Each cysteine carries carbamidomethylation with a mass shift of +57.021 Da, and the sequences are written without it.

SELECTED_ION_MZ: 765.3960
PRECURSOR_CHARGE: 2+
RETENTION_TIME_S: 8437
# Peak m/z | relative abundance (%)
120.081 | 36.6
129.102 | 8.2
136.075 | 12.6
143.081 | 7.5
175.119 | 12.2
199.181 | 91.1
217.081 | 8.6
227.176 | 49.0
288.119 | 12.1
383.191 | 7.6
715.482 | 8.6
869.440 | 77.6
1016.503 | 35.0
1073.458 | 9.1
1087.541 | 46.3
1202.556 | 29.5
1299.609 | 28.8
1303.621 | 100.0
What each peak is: [(1303.621, "y11"), (199.181, "a2"), (869.440, "y7"), (227.176, "b2"), (1087.541, "y9"), (120.081, "imm F"), (1016.503, "y8"), (1202.556, "y10"), (1299.609, "b11"), (136.075, "imm Y"), (288.119, "internal TDA"), (217.081, "internal TD")]
Proposed sequence: LLTDAFPLYENLV with a sodium ion in place of a proton (+21.982 Da) (unlocalised) (confidence 0.90)
Protein match: Serine hydroxymethyltransferase (glyA, Q8DU67); Location: 408-420; Measured neutral mass: 1528.777 Da

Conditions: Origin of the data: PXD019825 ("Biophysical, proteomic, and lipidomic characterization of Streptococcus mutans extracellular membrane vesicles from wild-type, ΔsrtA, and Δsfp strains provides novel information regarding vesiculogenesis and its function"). Organism: Streptococcus mutans serotype C. Sample conditions: material: cytoplasmic membrane; medium: Terleckyj defined medium; genotype: sfp deletion. Digestion was done with trypsin. MS/MS acquired on Q Exactive HF.